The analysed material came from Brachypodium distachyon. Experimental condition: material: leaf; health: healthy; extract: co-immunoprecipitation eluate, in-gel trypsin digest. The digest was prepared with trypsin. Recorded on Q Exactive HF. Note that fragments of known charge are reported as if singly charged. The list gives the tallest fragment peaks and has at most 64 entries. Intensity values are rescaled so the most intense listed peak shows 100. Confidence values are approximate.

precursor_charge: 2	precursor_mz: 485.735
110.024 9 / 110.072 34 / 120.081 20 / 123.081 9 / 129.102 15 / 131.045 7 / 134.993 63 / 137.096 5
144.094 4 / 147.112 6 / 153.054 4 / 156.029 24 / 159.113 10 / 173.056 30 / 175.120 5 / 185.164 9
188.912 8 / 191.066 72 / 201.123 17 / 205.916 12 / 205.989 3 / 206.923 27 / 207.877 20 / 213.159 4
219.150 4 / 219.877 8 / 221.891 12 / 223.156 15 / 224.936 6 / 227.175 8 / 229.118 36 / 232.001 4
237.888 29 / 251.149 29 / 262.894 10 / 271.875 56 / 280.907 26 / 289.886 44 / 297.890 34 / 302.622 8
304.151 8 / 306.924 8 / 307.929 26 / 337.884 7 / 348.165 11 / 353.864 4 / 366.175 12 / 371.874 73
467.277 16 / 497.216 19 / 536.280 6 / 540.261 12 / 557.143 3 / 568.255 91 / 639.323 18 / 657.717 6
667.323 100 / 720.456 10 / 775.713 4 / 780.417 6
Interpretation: HLDMAVLDG
Probability: 99%
Chemical formula: C41H67N11O14S
Explained intensity: 38%
Bond coverage: 6 of 8
Source protein: Uncharacterized protein (LOC100827723, I1IQE0)
Protein positions: 181-189
Taxon: Brachypodium distachyon
Observed mass: 969.455 Da
Specificity: one end was not made by the enzyme
Residues the ladder does not order: H1-L2, D8-G9
Fragment ions: 191.066: y2, 304.151: y3, 251.149: b2, 366.175: b3, 497.216: b4, 568.255: b5, 667.323: b6, 780.417: b7, 173.056: y2-H2O, 348.165: b3-H2O, 223.156: a2, 540.261: a5, 639.323: a6, 110.072: Imm-H